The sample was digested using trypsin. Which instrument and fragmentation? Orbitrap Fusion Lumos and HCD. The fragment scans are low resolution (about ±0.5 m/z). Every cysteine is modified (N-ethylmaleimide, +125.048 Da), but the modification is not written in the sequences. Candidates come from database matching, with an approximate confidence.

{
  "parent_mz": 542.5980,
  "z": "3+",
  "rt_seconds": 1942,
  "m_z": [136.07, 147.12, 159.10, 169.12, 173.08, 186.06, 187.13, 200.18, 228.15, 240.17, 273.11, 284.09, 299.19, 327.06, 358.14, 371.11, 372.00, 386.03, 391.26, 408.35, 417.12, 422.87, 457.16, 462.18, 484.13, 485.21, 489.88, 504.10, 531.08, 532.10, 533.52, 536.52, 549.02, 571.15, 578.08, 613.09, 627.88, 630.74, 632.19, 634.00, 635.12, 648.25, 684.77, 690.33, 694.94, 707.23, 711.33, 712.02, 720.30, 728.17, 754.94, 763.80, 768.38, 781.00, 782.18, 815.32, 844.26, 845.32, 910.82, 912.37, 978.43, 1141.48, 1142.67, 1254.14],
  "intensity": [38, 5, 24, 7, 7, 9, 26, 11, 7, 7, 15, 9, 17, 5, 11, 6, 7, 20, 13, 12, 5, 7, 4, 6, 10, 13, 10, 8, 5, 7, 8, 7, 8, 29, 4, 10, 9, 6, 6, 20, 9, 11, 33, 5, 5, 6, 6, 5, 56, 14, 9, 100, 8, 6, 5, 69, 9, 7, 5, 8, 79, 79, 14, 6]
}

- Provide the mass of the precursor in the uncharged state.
  1624.772 Da, obtained as 3 × (m/z − 1.00728).

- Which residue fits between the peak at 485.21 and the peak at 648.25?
  The observed gap, 163.04, agrees with the residue mass of tyrosine (Y), 163.06.

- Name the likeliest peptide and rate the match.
  VSANIYYSDELSHK
Est. probability: 99%

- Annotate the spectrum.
  136.07 Imm-Y, 147.12 y1, 159.10 a2, 169.12 b2-H2O, 186.06 y3^2, 187.13 b2, 240.17 b3-H2O, 284.09 y2, 371.11 y3, 372.00 b4, 408.35 y7^2, 484.13 y4, 485.21 b5, 489.88 y8^2, 571.15 y9^2, 613.09 y5, 627.88 y10^2, 648.25 b6, 684.77 y11^2, 720.30 y12^2, 728.17 y6, 754.94 y13-H2O^2, 763.80 y13^2, 815.32 y7, 978.43 y8, 1141.48 y9, 1142.67 y9+i

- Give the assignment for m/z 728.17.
  The peak at m/z 728.17 is assigned to y6, which represents the last 6 residues (DELSHK), charge 1+.

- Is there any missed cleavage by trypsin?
  No, none.

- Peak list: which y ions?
  y1, y2, y3, y4, y5, y6, y7, y8, y9, y10, y11, y12 and y13.

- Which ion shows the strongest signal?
  You are looking at y13^2 at m/z 763.80, which corresponds to the last 13 residues (SANIYYSDELSHK), charge 2+.